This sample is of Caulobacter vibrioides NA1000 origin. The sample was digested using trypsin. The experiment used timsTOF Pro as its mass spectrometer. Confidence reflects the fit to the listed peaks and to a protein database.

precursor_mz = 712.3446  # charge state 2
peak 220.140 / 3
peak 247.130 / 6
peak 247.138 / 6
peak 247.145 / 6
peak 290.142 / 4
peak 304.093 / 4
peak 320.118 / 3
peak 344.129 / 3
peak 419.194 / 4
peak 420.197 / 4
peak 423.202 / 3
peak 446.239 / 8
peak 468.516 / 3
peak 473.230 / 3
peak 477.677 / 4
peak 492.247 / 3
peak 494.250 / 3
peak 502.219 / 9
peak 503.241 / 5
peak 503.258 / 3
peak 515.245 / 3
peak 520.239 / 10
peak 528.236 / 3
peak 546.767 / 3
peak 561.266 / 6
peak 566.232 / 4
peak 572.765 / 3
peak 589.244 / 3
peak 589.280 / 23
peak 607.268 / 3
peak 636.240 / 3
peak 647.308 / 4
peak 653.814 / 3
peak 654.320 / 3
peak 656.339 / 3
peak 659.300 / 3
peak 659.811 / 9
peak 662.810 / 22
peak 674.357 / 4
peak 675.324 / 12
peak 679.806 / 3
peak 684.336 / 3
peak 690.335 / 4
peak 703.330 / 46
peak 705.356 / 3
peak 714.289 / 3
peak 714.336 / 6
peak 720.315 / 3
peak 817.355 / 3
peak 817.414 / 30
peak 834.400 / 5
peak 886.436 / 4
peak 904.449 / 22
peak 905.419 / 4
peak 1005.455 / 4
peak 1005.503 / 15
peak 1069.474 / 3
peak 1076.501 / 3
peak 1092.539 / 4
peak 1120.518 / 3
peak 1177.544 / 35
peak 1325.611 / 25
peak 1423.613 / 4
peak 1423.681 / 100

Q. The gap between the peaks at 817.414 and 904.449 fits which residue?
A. Measured gap 87.035 versus residue mass 87.032: a match to serine (S).

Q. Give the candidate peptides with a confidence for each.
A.
#1 VFGDTSLNSGGVDR	99%

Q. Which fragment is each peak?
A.
- 247.145: b2+
- 290.142: y2+
- 419.194: b4+
- 446.239: y4+
- 492.247: a5+
- 494.250: y10-H2O++
- 503.258: y5+
- 520.239: b5+
- 589.280: y12++
- 607.268: b6+
- 653.814: y13-H2O++
- 654.320: y13-H2O++ isotope
- 662.810: y13++
- 703.330: p-H2O++
- 817.414: y8+
- 834.400: b8+
- 886.436: y9-H2O+
- 904.449: y9+
- 1005.503: y10+
- 1120.518: y11+
- 1177.544: y12+
- 1423.681: p+

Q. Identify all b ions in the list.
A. b2, b4, b5, b6 and b8.

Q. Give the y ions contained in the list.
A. y2, y4, y5, y8, y9, y10, y11, y12 and y13.

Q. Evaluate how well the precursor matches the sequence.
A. Computed m/z 712.3442, giving +0.5 ppm error.